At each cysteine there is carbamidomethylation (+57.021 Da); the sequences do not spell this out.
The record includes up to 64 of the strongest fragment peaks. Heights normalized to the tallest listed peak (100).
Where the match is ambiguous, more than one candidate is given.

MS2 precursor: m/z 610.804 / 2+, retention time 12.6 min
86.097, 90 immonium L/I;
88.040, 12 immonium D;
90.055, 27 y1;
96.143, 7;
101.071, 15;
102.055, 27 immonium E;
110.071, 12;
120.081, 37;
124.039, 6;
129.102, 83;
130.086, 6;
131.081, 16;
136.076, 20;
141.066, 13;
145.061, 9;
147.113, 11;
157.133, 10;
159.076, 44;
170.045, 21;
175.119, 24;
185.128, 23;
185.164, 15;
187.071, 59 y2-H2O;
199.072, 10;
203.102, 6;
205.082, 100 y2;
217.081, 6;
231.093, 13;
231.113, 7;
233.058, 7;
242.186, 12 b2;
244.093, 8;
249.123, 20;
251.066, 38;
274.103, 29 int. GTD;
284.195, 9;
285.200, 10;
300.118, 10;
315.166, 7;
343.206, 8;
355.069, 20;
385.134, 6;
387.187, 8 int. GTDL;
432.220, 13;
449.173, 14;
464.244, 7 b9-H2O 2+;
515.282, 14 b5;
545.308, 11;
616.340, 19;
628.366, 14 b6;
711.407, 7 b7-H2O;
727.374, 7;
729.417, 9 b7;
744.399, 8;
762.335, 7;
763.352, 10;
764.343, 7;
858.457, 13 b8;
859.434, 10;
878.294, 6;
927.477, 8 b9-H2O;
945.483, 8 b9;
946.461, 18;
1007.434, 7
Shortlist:
1) LKGTDLTESADA, near certain
Mods: none
Formula: C50H85N13O22
Calculated mass: 1219.5932 Da
Share of listed intensity explained: 39%
Bond coverage: 8 of 11
Residues whose order the peaks leave open: L1-K2, G3-D5

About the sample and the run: Sample conditions: organism: Heteractis magnifica; material: tentacle tissue. The proteins underwent trypsin digestion. Instrument: Q Exactive (fragmentation by HCD).